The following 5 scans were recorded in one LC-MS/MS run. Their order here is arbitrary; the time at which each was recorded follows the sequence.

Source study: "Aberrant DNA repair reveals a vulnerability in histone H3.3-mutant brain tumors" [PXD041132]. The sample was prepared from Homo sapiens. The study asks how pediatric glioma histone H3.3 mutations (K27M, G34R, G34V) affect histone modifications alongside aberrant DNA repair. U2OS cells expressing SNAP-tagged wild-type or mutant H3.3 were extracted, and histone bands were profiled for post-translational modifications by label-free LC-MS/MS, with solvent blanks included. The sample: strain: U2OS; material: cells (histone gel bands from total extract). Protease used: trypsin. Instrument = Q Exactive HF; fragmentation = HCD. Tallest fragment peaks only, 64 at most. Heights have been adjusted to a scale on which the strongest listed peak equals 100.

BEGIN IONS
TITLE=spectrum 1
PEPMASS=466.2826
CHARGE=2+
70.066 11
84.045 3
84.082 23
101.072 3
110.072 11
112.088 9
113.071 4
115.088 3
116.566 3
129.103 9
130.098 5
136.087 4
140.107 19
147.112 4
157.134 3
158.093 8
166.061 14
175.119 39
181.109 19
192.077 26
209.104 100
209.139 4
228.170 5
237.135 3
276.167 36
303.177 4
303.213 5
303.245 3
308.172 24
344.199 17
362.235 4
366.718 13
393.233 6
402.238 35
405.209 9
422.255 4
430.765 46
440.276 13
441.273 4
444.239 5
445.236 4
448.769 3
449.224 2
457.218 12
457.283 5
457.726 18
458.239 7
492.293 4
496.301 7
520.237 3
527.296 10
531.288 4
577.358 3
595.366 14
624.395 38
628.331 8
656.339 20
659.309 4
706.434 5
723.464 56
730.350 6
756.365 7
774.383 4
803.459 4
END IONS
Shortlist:
1) AHVK[Propionyl]HRK 90%
Annotated peaks: immonium K-NH3 = 84.082, immonium H = 110.072, immonium R-NH3 = 112.088, y1-H2O = 129.103, y1 = 147.112, a2 = 181.109, b2 = 209.104, int. HV-CO = 209.139, int. HV = 237.135, y2 = 303.213, b3 = 308.172, y5^2 = 362.235, b6^2 = 393.233, y6-NH3^2 = 422.255, y6^2 = 430.765, y3 = 440.276, precursor-H2O^2 = 457.283, b4 = 492.293, int. VK[Propionyl]HR = 577.358, y4 = 624.395, y5-NH3 = 706.434, y5 = 723.464
RT (min): 23.2

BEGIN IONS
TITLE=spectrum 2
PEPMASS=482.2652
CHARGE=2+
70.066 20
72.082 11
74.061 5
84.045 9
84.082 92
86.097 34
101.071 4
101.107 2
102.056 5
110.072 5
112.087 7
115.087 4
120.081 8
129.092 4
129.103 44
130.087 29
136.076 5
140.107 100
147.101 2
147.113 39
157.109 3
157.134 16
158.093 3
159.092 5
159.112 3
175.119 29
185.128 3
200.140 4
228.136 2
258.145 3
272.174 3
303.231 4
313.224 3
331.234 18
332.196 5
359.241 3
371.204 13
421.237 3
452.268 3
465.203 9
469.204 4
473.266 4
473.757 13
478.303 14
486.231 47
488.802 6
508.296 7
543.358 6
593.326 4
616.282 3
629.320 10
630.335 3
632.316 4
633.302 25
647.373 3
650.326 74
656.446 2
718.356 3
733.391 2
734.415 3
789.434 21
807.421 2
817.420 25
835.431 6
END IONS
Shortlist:
1) RVDDFK[Propionyl]K 90%
Annotated peaks: immonium V = 72.082, immonium K-NH3 = 84.082, immonium K = 101.107, immonium R-NH3 = 112.087, immonium F = 120.081, y1-H2O = 129.103, y1-NH3 = 130.087, y1 = 147.113, y2-H2O = 313.224, y2 = 331.234, b3 = 371.204, b4-NH3 = 469.204, precursor-H2O^2 = 473.266, precursor-NH3^2 = 473.757, y3 = 478.303, b4 = 486.231, y4 = 593.326, b5 = 633.302, y6 = 807.421, b6 = 817.420
RT (min): 35.3

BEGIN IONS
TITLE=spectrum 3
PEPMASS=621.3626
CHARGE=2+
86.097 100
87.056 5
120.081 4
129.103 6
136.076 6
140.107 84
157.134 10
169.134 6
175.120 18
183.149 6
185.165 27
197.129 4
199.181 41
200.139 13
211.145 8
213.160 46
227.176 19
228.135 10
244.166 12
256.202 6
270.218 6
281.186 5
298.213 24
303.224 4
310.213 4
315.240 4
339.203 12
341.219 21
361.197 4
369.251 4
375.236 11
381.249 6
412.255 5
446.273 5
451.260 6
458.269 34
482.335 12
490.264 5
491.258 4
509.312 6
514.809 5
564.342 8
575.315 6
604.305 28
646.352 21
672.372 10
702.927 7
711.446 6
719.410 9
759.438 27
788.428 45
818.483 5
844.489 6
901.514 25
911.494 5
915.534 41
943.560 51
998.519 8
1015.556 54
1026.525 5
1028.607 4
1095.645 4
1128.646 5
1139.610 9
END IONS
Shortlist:
1) LLNLK[Propionyl]NDSLR 90%
Annotated peaks: immonium L/I = 86.097, immonium N = 87.056, y1 = 175.120, a2 = 199.181, b2 = 227.176, b3 = 341.219, y3 = 375.236, int. NLK[Propionyl] = 412.255, y7^2 = 451.260, y4 = 490.264, y5 = 604.305, y6 = 788.428, y7 = 901.514, y8 = 1015.556, y9 = 1128.646
RT (min): 53.7

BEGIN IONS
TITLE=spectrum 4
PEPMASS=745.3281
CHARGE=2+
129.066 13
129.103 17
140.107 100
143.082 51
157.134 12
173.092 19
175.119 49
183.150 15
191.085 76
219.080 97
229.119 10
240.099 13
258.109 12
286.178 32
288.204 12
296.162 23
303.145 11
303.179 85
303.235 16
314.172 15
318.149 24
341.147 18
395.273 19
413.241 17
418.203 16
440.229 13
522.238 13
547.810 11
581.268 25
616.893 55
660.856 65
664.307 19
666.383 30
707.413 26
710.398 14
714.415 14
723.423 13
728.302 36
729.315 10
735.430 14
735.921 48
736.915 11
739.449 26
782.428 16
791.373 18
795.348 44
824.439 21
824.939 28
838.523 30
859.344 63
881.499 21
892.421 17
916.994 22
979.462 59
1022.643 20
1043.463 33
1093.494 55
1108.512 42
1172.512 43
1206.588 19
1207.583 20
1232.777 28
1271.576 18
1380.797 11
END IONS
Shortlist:
1) SMVEK[Propionyl]MM[Oxidation]YDQR 85%
2) SMVEK[Propionyl]M[Oxidation]MYDQR 5%
Annotated peaks, taking the likeliest candidate: y1 = 175.119, a2 = 191.085, b2 = 219.080, y2 = 303.179, b3 = 318.149, int. VEK[Propionyl] = 413.241, y3 = 418.203, y7^2 = 522.238, y4 = 581.268, y5-CH4SO = 664.307, y5 = 728.302, y6-CH4SO = 795.348, y6 = 859.344, y7-CH4SO = 979.462, y7 = 1043.463, y8-CH4SO = 1108.512, y8 = 1172.512, y9-CH4SO = 1207.583, y9 = 1271.576
RT (min): 47.3

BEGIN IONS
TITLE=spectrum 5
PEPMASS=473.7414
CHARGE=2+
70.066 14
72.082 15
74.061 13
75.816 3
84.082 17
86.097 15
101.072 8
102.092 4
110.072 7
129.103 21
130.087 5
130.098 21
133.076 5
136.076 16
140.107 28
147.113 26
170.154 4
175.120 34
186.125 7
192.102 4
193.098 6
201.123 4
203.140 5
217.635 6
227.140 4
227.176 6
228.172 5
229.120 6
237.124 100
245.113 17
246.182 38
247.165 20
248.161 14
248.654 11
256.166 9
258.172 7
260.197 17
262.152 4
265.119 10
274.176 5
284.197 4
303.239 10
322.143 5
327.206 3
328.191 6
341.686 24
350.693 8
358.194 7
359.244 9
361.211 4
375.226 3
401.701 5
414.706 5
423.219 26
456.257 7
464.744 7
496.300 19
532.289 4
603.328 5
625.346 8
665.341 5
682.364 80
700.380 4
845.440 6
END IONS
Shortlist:
1) TYGEHK[Propionyl]R 90%
Annotated peaks: a1 = 74.061, immonium H = 110.072, immonium Y = 136.076, y1 = 175.120, a2 = 237.124, b2 = 265.119, b3 = 322.143, y5^2 = 341.686, y2 = 359.244, y6-NH3^2 = 414.706, y6^2 = 423.219, precursor-H2O^2 = 464.744, y3 = 496.300, y4 = 625.346, y5-NH3 = 665.341, y5 = 682.364, y6 = 845.440
RT (min): 27.3